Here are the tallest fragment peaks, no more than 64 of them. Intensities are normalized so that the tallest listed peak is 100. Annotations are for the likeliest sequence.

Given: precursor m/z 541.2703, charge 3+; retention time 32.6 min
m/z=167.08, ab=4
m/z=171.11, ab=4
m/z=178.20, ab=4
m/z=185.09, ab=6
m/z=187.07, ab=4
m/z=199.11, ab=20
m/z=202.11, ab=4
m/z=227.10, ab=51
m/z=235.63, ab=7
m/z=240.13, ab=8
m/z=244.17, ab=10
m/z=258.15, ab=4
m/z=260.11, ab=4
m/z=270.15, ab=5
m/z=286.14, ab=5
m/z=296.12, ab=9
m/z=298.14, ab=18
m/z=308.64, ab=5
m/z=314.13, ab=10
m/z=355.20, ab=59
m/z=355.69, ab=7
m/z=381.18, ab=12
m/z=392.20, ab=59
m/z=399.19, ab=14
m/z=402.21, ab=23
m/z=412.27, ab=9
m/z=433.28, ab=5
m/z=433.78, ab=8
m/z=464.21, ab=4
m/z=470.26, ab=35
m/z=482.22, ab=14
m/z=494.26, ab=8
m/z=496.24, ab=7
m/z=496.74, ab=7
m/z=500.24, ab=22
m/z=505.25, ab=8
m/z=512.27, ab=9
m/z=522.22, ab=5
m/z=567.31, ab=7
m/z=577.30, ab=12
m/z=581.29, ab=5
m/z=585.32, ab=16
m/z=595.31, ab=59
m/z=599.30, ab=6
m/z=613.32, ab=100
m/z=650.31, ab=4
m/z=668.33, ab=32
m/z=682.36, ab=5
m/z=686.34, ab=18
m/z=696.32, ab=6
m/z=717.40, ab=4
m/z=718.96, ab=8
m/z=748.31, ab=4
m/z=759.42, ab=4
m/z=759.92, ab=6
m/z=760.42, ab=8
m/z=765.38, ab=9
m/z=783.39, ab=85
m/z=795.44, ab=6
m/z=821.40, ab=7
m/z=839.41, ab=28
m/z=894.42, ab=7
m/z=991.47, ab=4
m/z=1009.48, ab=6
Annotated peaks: b6 = 613.32; y7 = 783.39; y3-H2O = 355.20; y7++ = 392.20; b6-H2O = 595.31; PE internal = 227.10; y4 = 470.26; y6-H2O = 668.33; b8 = 839.41; b5 = 500.24; b2 = 199.11; y6 = 686.34; PAE internal = 298.14; a6 = 585.32; b4 = 399.19; b5-H2O = 482.22; b4-H2O = 381.18; y2 = 244.17; EPS internal = 314.13; y7-H2O = 765.38; PAETL internal = 512.27; EPS-H2O internal = 296.12; y9++ = 505.25; EK-H2O internal = 240.13; y8-H2O = 894.42; b8-H2O = 821.40; y4++ = 235.63; y9-H2O++ 13C = 496.74; y9-H2O++ = 496.24; y5 = 599.30; PS internal = 185.09; y9 = 1009.48; y5-H2O = 581.29; b3 = 270.15; y9-H2O = 991.47; PS-H2O internal = 167.08; EK internal = 258.15; a2 = 171.11
What it could be: {"TPAETLPEPSEPEKP": 0.99}
Formula: C71H112N16O27
Calculated monoisotopic mass: 1620.7883 Da
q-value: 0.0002
Protein: Uncharacterized protein (LOC112281545, A9TQB2)

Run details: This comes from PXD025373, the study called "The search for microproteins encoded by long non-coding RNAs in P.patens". Species: Physcomitrium patens. Conditions of this sample: material: gametophore; extract: endogenous peptides. Sample preparation did not include digestion with a protease. Acquisition: HCD on Q Exactive HF.